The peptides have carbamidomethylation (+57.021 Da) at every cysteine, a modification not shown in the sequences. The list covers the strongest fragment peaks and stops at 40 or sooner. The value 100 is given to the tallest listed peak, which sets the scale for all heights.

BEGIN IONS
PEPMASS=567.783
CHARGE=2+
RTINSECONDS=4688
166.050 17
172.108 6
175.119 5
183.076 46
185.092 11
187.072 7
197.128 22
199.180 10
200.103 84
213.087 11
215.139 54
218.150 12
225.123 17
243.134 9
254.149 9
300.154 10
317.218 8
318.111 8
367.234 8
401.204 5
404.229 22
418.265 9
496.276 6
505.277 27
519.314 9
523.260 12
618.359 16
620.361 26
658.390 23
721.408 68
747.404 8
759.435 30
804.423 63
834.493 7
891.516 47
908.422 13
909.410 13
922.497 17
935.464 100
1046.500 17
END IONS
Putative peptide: AQMGEITWAK (99%)
Mods: none; Theoretical neutral mass: 1133.5539 Da; Explained intensity: 61%; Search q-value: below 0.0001; Source protein: Succinate dehydrogenase flavoprotein subunit (frdA, O66855); Location: 446-455; Species: Aquifex aeolicus; Observed mass: 1133.551 Da
What each peak is:
- a2+, 172.108
- b2-NH3+, 183.076
- internal GE, 187.072
- internal IT-H2O, 197.128
- b2+, 200.103
- internal IT, 215.139
- y2+, 218.150
- internal EI-H2O, 225.123
- internal EI, 243.134
- internal GEI, 300.154
- internal MGE, 318.111
- internal GEIT, 401.204
- y3+, 404.229
- y4+, 505.277
- y9-H2O++, 523.260
- y5+, 618.359
- y6+, 747.404
- y7+, 804.423
- y8+, 935.464
- y9-NH3+, 1046.500

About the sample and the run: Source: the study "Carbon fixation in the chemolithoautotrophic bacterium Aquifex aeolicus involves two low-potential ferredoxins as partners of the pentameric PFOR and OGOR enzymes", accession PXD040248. The origin of the sample is Aquifex aeolicus. The sample: strain: VF5; material: cells; medium: SME mineral medium with thiosulfate under H2/CO2; time: late exponential phase; extract: total protein extract (5% SDS), S-Trap digestion. Proteins were proteolysed with trypsin. Fragmentation: HCD; instrument: Q Exactive.